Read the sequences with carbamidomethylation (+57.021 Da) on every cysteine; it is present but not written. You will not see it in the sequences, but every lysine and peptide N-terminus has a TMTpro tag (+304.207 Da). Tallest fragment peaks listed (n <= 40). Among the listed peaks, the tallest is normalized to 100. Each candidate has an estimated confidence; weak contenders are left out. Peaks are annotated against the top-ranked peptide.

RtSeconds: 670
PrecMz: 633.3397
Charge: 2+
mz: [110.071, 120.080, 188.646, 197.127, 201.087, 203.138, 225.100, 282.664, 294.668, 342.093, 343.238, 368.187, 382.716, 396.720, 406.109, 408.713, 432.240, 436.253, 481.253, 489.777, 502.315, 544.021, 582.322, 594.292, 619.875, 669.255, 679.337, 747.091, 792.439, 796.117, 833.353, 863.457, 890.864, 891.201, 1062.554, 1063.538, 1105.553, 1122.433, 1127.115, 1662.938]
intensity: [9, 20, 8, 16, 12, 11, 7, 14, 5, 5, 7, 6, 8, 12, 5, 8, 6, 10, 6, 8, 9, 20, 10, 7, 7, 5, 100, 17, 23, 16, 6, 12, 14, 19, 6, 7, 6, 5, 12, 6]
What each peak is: y2 203.138 | b3 679.337 | b5 863.457 | b7 1063.538
What it could be:
1. VCDIAAELA (confidence 95%)
Modified residues: only the fixed ones
Error: -0.7 ppm
Bond coverage: 3 of 8
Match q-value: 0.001
Protein match: Importin-5 (IPO5, O00410)
Neutral mass: 1264.665 Da
Specificity: one end was not made by the enzyme

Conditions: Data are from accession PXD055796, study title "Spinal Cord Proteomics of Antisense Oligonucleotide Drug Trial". The sample under study is from Homo sapiens. Post-mortem spinal cord tissue from C9orf72 ALS patients treated with the antisense oligonucleotide BIIB078, untreated C9orf72 ALS cases and controls was profiled by global proteomics to assess target engagement and proteome changes. Samples were TMT-multiplexed in two batches, each fractionated offline by high-pH reversed-phase chromatography. Sample details: run type: fraction series; material: spinal cord tissue; extract: high-pH reversed-phase peptide fraction; fraction: 56. Protease: trypsin. The spectra come from Orbitrap Astral, and fragmentation was by HCD.